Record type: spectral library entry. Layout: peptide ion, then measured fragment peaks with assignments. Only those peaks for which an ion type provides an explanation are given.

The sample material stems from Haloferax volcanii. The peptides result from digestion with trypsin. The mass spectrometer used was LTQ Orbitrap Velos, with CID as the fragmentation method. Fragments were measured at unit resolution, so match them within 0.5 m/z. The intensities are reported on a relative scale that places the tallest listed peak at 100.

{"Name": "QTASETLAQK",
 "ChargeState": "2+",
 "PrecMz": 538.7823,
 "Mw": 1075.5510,
 "peaks": [[281.02,11,"y5(2+)"],[283.01,15,"b3-18"],[346.21,2,"y3"],[529.77,100,"parent-18(2+)"],[560.35,6,"y5"],[689.29,2,"y6"],[776.53,3,"y7"],[785.49,3,"b8-17"],[847.44,3,"y8"]]}
Confidence: 99%

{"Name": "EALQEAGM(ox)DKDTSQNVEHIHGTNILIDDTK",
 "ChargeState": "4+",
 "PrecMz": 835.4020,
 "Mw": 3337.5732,
 "peaks": [[553.23,10,"b5-18"],[704.40,12,"y6"],[803.55,18,"y14(2+) or b22(3+)"],[817.54,20,"y7"],[867.48,6,"b16(2+)"],[900.04,58,"y24(3+)"],[910.16,15,"y16(2+)"],[923.76,60,"y25(3+)"],[966.79,100,"y26(3+)"],[1000.49,5,"b18(2+)"],[1009.47,50,"y27(3+)"],[1017.80,11,"y18(2+)"],[1031.52,39,"b28(3+)"],[1047.25,33,"y28(3+)"]]}
Confidence: 98%